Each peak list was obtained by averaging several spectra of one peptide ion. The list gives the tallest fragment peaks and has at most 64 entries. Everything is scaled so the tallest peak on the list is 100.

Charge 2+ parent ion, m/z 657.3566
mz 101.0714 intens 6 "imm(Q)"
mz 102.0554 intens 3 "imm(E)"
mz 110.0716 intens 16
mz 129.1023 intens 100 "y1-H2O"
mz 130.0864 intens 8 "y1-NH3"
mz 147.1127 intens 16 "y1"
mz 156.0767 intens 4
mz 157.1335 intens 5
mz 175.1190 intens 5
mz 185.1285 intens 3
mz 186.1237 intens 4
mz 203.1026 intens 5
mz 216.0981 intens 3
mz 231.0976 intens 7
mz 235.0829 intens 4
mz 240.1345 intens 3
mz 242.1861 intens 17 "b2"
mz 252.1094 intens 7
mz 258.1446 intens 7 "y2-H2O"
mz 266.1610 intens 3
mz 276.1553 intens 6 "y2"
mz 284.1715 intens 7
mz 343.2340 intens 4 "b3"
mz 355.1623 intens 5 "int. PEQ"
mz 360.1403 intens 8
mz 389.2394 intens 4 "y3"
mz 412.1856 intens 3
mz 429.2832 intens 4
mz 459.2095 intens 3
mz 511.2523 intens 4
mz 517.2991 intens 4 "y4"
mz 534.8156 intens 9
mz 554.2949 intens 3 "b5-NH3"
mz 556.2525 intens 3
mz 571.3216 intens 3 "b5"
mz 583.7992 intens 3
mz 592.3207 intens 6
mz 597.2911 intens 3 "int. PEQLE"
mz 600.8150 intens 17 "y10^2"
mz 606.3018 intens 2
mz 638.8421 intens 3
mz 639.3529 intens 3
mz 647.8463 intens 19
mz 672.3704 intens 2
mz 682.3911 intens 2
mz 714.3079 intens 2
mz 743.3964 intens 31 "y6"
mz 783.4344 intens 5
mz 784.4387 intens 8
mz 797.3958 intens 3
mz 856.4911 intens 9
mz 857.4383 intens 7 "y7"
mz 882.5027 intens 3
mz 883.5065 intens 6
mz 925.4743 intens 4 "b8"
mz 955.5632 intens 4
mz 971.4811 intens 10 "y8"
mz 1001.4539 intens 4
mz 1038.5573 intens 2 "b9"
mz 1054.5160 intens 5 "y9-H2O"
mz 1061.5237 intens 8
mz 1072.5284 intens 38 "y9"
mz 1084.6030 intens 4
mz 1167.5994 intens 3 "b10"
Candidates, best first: {"LKTNNPEQLEK": 0.99}
Modifications: none
Formula: C56H96N16O20
Calculated mass: 1312.6987 Da
Backbone bonds with an ion: 9 of 10
Protein: Protein HemY (hemY, P0ACB7)

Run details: Sample from Escherichia coli. Which fragmentation method? HCD.